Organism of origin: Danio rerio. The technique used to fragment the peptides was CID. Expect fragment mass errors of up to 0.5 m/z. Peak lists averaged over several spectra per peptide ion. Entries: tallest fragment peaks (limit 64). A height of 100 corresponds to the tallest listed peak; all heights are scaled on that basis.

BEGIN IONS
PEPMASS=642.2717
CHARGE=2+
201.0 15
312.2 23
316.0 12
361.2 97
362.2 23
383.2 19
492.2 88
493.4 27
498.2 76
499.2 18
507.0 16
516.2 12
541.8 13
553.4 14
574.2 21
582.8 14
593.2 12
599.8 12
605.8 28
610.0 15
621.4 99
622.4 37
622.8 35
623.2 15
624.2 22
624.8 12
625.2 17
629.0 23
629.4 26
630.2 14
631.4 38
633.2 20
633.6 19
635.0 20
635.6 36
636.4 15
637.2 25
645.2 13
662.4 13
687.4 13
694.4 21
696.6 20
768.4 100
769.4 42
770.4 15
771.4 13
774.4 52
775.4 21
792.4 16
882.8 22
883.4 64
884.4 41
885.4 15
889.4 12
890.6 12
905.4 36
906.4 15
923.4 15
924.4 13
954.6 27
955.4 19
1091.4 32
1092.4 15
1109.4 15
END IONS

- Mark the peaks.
  361.2 (y2); 492.2 (y3); 621.4 (y4); 768.4 (y5); 883.4 (y6); 954.6 (y7); 201.0 (b2); 516.2 (b5); 792.4 (b7); 923.4 (b8); 1109.4 (b9); 312.2 (b3-H2O); 383.2 (b4-H2O); 498.2 (b5-H2O); 645.2 (b6-H2O); 774.4 (b7-H2O); 905.4 (b8-H2O); 1091.4 (b9-H2O); 633.2 (parent-H2O++); 362.2 (y2 M+1); 493.4 (y3 M+1); 499.2 (b5-H2O M+1); 622.4 (y4 M+1); 769.4 (y5 M+1); 775.4 (b7-H2O M+1); 884.4 (y6 M+1); 906.4 (b8-H2O M+1); 955.4 (y7 M+1); 1092.4 (b9-H2O M+1)

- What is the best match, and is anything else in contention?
  EAEADFEMWR
Posterior probability: 99%
Lower-ranked matches: none in contention

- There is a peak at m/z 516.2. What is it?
  m/z 516.2 is identified as b5, representing the first 5 residues (EAEAD), charge 1+.

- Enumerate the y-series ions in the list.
  y2, y3, y4, y5, y6 and y7.

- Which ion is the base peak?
  m/z 768.4 is assigned as y5, that is, the last 5 residues (FEMWR), charge 1+.